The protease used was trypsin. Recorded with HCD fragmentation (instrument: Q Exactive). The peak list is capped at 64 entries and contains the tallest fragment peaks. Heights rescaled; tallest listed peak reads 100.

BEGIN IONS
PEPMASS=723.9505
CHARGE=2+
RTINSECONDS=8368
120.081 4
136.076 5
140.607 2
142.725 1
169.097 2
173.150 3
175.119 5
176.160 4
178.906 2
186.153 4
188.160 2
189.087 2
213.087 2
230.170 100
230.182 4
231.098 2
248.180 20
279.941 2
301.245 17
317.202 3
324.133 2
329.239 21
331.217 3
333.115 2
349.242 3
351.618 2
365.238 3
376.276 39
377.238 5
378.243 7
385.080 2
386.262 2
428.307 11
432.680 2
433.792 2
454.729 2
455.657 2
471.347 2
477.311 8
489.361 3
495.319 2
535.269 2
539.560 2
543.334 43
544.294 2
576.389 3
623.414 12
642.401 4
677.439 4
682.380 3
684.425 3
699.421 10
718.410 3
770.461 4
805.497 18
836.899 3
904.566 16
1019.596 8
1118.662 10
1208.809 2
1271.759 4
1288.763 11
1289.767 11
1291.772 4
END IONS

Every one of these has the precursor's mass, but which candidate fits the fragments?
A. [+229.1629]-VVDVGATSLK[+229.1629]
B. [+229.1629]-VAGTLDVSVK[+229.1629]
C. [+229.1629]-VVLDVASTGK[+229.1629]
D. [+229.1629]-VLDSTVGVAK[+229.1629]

A, which is [+229.1629]-VVDVGATSLK[+229.1629].

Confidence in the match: 99%
What each peak is:
ion	m/z
y(1)	376.276
y(2)	489.361
y(3)	576.389
y(4)	677.439
y(6)	805.497
y(7)	904.566
y(8)	1019.596
y(9)	1118.662
b(1)	329.239
b(2)	428.307
b(3)	543.334
b(4)	642.401
b(5)	699.421
b(6)	770.461
y(2)-H2O	471.347
a(1)	301.245
internal TS	189.087
whole tag	230.170